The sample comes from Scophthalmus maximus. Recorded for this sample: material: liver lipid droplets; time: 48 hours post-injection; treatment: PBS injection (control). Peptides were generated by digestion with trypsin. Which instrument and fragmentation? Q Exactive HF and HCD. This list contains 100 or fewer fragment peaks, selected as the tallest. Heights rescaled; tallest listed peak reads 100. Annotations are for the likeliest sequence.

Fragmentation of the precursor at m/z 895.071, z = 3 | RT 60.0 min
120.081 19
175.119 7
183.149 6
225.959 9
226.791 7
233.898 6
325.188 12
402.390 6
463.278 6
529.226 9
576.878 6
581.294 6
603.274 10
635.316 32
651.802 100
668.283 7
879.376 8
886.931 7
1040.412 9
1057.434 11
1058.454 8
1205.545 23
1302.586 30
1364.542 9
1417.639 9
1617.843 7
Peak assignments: {"y1 +R": 175.12, "y5": 635.32, "y7 +ED": 879.38, "y10 +PTQ": 1205.55, "y10^2": 603.27, "y11 +P": 1302.59, "y11^2": 651.80, "b9": 1057.43, "b9-17": 1040.41, "PLN internal": 325.19, "imm. F": 120.08}
Proposed peptide: QGEGYIM[Oxidation]DFPLNPPTQEDPSEFR
Confidence in the match: fairly confident, 90%
Other possibilities: none found
Elemental formula: C118H171N29O41S | Calculated mass: 2682.1908 Da | Matched intensity: 71% | Cleavages seen: 6 of 22 | Source protein: Phenazine biosynthesis-like domain-containing protein 1 (PBLD, A0A2U9BCN0) | Protein positions: 116-138 | Taxon: Scophthalmus maximus | Measured neutral mass: 2682.191 Da | Residues the ladder does not order: Q1-F9, P10-N12, P14-Q16, E17-D18, P19-F22